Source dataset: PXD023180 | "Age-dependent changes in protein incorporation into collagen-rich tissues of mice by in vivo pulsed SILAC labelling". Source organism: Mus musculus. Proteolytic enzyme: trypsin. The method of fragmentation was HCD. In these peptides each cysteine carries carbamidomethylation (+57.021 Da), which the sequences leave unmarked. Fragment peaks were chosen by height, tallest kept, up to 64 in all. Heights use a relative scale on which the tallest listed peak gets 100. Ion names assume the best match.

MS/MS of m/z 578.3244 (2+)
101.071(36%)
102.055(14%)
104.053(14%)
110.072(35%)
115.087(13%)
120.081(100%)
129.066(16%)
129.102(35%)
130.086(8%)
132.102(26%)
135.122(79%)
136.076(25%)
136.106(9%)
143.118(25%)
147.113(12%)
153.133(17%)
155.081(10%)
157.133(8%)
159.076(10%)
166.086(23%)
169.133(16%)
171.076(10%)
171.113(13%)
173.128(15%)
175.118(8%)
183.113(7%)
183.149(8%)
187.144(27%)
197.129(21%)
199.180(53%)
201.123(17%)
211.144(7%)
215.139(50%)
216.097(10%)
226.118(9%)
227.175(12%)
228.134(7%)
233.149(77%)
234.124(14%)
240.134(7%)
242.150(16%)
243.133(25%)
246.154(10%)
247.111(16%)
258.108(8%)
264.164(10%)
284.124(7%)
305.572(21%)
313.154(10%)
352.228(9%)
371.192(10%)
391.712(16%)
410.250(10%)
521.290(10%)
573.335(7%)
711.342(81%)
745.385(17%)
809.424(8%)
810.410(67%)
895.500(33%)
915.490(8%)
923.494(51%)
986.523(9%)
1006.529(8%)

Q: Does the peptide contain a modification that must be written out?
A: Modifications to report: none.

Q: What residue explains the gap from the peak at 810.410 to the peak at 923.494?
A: Delta = 113.084; match: leucine or isoleucine (L/I) (residue mass 113.084).

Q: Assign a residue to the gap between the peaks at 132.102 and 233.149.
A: Measured gap 101.047 versus residue mass 101.048: a match to threonine (T).

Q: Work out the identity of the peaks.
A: 132.102 y1, 233.149 y2, 155.081 b2, 410.250 b4, 711.342 b7, 810.410 b8, 923.494 b9, 215.139 y2-H2O, 1006.529 b10-H2O, 895.500 a9, 102.055 immonium E

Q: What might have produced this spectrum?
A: GPVREGDVLTL
Certainty: very high, 99%